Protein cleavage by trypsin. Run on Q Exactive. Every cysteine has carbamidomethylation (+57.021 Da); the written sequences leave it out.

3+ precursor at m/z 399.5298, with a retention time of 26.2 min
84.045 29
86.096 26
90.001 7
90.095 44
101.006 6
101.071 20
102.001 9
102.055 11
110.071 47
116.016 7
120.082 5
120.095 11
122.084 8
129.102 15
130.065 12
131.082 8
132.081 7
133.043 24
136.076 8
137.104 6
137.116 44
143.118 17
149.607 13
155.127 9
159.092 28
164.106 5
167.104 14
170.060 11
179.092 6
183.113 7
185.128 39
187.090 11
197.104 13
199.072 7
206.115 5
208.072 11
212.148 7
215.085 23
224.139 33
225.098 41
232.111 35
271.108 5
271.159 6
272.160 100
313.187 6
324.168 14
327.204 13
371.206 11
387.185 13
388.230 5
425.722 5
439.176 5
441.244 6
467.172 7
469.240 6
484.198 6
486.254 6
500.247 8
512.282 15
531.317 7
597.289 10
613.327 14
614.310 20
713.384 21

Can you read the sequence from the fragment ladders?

Neutral precursor mass: 1195.568 Da, from m/z 399.5298 at charge 3+.

Series: y; read from: C-terminus; start: water plus a proton (19.018):
y1 185.128: +166.110 = R(+10.01)
y2 272.160: +87.032 = S
y3 387.185: +115.025 = D
y4 486.254: +99.069 = V
y5 614.310: +128.056 = Q
y6 713.384: +99.074 = V
MH+ - last y ion: 483.19 = an unassigned stretch

Partial sequence: {483.19}VQVDSR(+10).

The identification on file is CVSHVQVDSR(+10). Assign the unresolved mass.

C(cam)VSH weighs 483.190, for the gap of 483.19.
Total: 1195.564 Da calculated, 1195.568 Da from the precursor.

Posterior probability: 0.99
Assigned peaks: Q-17 immonium 84.045, Q immonium 101.071, H immonium 110.071, a1 133.043, y1 185.128, a2 232.111, y2 272.160, int. VSH 324.168, int. VQV 327.204, y3 387.185, y7^2 425.722, y8^2 469.240, b4 484.198, y4 486.254, y5-17 597.289, y5 614.310, y6 713.384